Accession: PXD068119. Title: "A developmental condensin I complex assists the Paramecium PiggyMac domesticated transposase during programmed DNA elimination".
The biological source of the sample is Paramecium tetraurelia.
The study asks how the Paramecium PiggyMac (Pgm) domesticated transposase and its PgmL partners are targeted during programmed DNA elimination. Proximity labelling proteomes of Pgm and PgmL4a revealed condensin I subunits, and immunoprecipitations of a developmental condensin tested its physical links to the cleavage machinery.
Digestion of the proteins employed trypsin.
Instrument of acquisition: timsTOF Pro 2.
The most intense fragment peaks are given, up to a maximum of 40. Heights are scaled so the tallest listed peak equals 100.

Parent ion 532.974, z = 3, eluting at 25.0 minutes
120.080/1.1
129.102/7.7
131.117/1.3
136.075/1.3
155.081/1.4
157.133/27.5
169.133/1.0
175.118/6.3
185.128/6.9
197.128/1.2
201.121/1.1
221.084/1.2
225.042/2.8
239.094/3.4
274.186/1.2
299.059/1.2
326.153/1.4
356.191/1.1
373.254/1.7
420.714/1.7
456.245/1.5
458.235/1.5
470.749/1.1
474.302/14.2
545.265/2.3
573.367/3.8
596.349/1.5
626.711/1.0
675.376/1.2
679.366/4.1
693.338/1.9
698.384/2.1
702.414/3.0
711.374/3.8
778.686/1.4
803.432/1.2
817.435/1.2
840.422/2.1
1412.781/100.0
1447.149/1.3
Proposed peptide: ALPVRKDDEVTVVR, probability 0.99
Theoretical neutral mass: 1595.8995 Da | Explained intensity: 79% | Backbone bonds with an ion: 8 of 13 | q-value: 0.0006 | Neutral mass: 1595.900 Da | Order not shown by the fragments: A1-L2, P3-D7
Explained peaks:
120.080/1.1 "unassigned"
129.102/7.7 "unassigned"
131.117/1.3 "unassigned"
136.075/1.3 "unassigned"
155.081/1.4 "unassigned"
157.133/27.5 "a_2"
169.133/1.0 "int. PV-CO"
175.118/6.3 "y_1"
185.128/6.9 "b_2"
197.128/1.2 "int. PV"
201.121/1.1 "int. VT"
221.084/1.2 "unassigned"
225.042/2.8 "unassigned"
239.094/3.4 "unassigned"
274.186/1.2 "y_2"
299.059/1.2 "unassigned"
326.153/1.4 "unassigned"
356.191/1.1 "unassigned"
373.254/1.7 "y_3"
420.714/1.7 "unassigned"
456.245/1.5 "unassigned"
458.235/1.5 "unassigned"
470.749/1.1 "unassigned"
474.302/14.2 "y_4"
545.265/2.3 "unassigned"
573.367/3.8 "y_5"
596.349/1.5 "int. PVRKD"
626.711/1.0 "unassigned"
675.376/1.2 "unassigned"
679.366/4.1 "unassigned"
693.338/1.9 "unassigned"
698.384/2.1 "y_12-NH3++"
702.414/3.0 "y_6"
711.374/3.8 "int. PVRKDD"
778.686/1.4 "unassigned"
803.432/1.2 "unassigned"
817.435/1.2 "y_7"
840.422/2.1 "unassigned"
1412.781/100.0 "y_12"
1447.149/1.3 "unassigned"